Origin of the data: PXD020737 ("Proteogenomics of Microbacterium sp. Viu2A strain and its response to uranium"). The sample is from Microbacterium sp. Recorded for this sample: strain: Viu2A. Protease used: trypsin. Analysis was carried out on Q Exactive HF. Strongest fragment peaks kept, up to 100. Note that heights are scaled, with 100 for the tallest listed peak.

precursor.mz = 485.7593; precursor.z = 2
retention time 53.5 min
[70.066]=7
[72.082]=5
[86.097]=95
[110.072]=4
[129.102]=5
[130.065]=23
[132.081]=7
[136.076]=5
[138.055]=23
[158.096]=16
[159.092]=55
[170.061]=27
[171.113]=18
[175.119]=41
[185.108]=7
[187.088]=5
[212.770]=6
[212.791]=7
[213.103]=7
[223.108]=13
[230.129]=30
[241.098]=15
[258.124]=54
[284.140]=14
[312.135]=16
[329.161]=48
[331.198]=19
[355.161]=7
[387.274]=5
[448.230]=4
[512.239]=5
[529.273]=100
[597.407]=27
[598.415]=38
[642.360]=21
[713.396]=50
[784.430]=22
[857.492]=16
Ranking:
1. WAALPAADR | confident
PTMs: none; Bond coverage: 5 of 8; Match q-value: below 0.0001; Observed mass: 969.504 Da
Assigned peaks: y1 (175.119), y5 (529.273), y6 (642.360), y7 (713.396), y8 (784.430), b2 (258.124), b3 (329.161), a2 (230.129), int. PAAD (355.161), imm. P (70.066), imm. L/I (86.097), imm. W (159.092)